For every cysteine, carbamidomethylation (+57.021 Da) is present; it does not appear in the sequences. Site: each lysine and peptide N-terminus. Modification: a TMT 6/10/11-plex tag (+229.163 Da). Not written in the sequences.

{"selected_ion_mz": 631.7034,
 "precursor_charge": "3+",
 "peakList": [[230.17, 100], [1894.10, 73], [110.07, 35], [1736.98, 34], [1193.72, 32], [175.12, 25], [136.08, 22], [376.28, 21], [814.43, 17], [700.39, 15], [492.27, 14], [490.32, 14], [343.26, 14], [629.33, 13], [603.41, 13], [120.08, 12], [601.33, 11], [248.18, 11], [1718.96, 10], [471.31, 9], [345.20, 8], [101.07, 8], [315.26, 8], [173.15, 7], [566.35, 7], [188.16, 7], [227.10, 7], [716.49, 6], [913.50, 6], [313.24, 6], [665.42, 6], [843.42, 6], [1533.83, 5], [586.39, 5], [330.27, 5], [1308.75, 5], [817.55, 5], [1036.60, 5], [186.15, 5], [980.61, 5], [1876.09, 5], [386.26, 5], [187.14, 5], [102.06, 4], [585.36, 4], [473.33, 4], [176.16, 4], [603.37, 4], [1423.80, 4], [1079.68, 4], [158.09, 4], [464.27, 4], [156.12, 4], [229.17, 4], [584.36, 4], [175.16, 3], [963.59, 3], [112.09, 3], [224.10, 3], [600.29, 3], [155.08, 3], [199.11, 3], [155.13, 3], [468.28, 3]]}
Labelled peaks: 101.07 Imm-Q; 112.09 Imm-R-17; 136.08 Imm-Y; 158.09 y(1)-17; 175.12 y(1); 230.17 whole tag; 315.26 a(1); 343.26 b(1); 471.31 b(2); 585.36 b(3); 586.39 y(3)-17; 700.39 b(4); 814.43 b(5); 817.55 y(5); 913.50 b(6); 963.59 y(6)-17; 980.61 y(6); 1079.68 y(7); 1193.72 y(8); 1308.75 y(9); 1533.83 y(11)-17
Call: LQNN[Deamidated]NVYTIAKR
How sure: very strong
Chemical formula: C78[13C]8H143N21[15N]2O24 | Mass error: -0.1 ppm | Bonds covered: 8 of 11 | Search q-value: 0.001 | Source protein: AP-2 complex subunit beta (AP2B1, P63010) | Position in protein: 868-879 | Organism: Homo sapiens

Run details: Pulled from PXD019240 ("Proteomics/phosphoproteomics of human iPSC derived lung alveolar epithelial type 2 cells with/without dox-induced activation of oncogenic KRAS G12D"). The sample derives from Homo sapiens. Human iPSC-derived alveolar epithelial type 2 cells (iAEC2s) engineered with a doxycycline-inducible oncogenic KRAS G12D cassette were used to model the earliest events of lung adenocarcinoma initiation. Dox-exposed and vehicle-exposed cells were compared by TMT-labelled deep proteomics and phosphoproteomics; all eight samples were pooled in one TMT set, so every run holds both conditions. Enzymatic digestion was performed using trypsin. Instrument: Q Exactive HF-X. Where isotope peaks gave a fragment's charge, it was converted to its singly charged m/z.